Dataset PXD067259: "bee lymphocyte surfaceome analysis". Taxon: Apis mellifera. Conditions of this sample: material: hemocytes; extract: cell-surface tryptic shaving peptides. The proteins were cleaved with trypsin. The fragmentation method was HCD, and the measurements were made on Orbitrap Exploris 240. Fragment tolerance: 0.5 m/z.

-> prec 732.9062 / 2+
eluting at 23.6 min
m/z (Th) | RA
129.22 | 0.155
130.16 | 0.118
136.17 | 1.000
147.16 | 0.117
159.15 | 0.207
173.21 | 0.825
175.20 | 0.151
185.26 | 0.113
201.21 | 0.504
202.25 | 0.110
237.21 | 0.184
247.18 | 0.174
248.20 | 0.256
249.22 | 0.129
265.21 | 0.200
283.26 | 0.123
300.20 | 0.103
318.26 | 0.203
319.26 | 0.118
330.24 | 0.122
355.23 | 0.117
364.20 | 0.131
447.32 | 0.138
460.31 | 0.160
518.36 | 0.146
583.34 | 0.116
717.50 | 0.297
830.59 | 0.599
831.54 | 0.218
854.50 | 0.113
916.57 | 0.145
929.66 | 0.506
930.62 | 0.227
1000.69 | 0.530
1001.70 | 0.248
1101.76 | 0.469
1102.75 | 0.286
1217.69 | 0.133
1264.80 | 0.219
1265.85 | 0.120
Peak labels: 129.22 = y(1)-H2O, 136.17 = imm(Y), 147.16 = y(1), 173.21 = a(2), 201.21 = b(2), 248.20 = y(2), 364.20 = b(3), 447.32 = b(4)-H2O, 460.31 = y(4), 518.36 = b(5)-H2O, 717.50 = y(6), 830.59 = y(7), 929.66 = y(8), 930.62 = y(8) iso1, 1000.69 = y(9), 1001.70 = y(9) iso1, 1101.76 = y(10), 1102.75 = b(10), 1217.69 = b(11), 1264.80 = y(11), 1265.85 = y(11) iso1
First choice: SLYTAVITRPDTK (99%)
PTMs: none; Calculated mass: 1463.7984 Da; Share of listed intensity explained: 72%; Cleavages seen: 10 of 12; Peptide ends: one end was not made by the enzyme; Stretches of unproven order: S1-L2, T8-R9